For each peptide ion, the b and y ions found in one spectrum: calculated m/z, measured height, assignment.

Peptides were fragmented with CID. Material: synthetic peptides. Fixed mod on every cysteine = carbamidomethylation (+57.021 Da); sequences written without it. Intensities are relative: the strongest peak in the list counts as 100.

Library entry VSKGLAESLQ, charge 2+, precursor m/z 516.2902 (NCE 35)
147.0764 8 y1
187.1077 3 b2
243.1577 7 b5 2+
260.1605 13 y2
315.2027 3 b3
343.1976 3 b7 2+
347.1925 21 y3
372.2242 2 b4
386.7136 4 b8 2+
423.2400 3 y8 2+
443.2556 16 b9 2+
466.7560 20 y9 2+
476.2351 24 y4
485.3082 47 b5
547.2722 29 y5
556.3453 31 b6
660.3563 10 y6
685.3879 59 b7
717.3777 14 y7
772.4199 16 b8
845.4727 16 y8
885.5040 100 b9
932.5048 7 y9

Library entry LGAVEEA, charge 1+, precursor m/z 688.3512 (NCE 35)
242.1499 6 b3
341.2183 13 b4
348.1401 13 y3
447.2086 8 y4
470.2609 49 b5
518.2457 5 y5
575.2672 2 y6
599.3035 100 b6

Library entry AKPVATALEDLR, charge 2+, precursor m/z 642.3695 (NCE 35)
200.1394 8 b2
288.2030 34 y2
396.2605 2 b4
403.2299 3 y3
467.2976 3 b5
532.2725 7 y4
542.8035 74 y10 2+
568.3453 3 b6
606.8510 2 y11 2+
716.3937 7 y6
752.4665 3 b8
817.4414 14 y7
881.5091 3 b9
888.4785 18 y8
987.5469 3 y9
996.5360 37 b10
1084.5997 100 y10
1109.6201 1 b11

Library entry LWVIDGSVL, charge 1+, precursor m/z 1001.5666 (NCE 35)
300.1707 2 b2
399.2391 7 b3
490.2508 1 y5
512.3231 7 b4
603.3348 8 y6
627.3501 12 b5
684.3715 9 b6
702.4033 6 y7
771.4036 27 b7
870.4720 100 b8
888.4825 1 y8